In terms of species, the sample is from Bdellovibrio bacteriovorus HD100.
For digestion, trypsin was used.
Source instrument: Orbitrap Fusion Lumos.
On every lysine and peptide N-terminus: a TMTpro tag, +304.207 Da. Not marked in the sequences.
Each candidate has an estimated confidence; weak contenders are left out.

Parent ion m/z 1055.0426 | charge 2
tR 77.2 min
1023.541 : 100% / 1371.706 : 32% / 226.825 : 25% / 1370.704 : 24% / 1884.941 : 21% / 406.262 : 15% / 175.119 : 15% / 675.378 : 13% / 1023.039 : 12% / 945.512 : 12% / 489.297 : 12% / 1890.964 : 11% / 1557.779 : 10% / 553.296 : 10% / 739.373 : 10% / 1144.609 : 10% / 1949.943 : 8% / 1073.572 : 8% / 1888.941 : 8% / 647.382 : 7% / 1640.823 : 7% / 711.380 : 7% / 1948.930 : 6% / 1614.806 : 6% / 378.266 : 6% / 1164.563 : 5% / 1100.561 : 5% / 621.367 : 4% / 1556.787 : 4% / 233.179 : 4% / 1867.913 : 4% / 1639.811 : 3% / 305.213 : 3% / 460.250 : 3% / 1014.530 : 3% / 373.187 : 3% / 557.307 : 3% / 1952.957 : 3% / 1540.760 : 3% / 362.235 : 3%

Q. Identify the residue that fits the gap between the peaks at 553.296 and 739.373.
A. The residue matching the gap of 186.077 is tryptophan (W), residue mass 186.079.

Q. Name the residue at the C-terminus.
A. Arginine (R).

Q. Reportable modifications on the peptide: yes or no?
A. Yes, it has oxidation on M2.

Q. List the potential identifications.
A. TM(ox)WPEAGAPGAFIAVDR (prob. 99%)

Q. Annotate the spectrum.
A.
175.119: y(1)
460.250: y(4)
945.512: y(9)
1073.572: y(11)
1144.609: y(12)
1370.704: y(14)
1556.787: y(15)
406.262: b(1)
553.296: b(2)
739.373: b(3)
1164.563: b(8)
1639.811: y(16)-CH4SO
489.297: b(2)-CH4SO
675.378: b(3)-CH4SO
1100.561: b(8)-CH4SO
378.266: a(1)
711.380: a(3)
1023.039: parent-CH4SO++
373.187: int PGAF
557.307: int PGAFIA
305.213: whole tag
1371.706: y(14) M+1